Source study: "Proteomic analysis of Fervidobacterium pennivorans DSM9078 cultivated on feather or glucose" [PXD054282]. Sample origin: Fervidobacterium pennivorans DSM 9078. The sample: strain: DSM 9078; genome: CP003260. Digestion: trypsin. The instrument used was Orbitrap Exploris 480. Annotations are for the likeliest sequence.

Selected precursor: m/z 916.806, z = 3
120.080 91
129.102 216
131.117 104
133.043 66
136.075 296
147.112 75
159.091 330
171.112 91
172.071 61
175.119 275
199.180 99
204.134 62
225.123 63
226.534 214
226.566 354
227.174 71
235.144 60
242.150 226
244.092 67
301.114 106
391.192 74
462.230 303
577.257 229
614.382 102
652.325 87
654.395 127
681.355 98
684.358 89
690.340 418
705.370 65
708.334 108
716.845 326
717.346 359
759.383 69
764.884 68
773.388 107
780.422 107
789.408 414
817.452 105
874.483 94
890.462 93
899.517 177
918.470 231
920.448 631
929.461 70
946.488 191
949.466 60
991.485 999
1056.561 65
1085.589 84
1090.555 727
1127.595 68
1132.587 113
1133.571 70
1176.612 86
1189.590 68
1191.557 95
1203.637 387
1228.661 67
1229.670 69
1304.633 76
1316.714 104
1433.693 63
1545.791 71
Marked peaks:
* 175.119 = y1
* 391.192 = y3
* 462.230 = y4
* 577.257 = y5
* 690.340 = y6
* 789.408 = y7
* 920.448 = y8
* 991.485 = y9
* 1090.555 = y10
* 1203.637 = y11
* 1316.714 = y12
* 242.150 = b2
* 654.395 = b6
* 817.452 = b7
* 946.488 = b8
* 1132.587 = b9
* 1189.590 = b10
* 652.325 = b11++
* 716.845 = b12++
* 773.388 = b13++
* 225.123 = b2-NH3
* 708.334 = b12-NH3++
* 171.112 = internal-VA
* 172.071 = internal-GN
* 199.180 = internal-LL-CO
* 227.174 = internal-LL
* 244.092 = internal-NE
* 301.114 = internal-GNE
* 136.075 = Imm-Y
* 159.091 = Imm-W
* 717.346 = b12++ isotope
Top hit: LQANKVYEWGNELLVAMVIDATDR
Chance of being right: 0.99
Other contenders: none
PTMs: none
Chemical formula: C122H194N32O38S
Share of listed intensity explained: 69%
Cleavages seen: 18 of 23
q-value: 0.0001
Observed mass: 2747.396 Da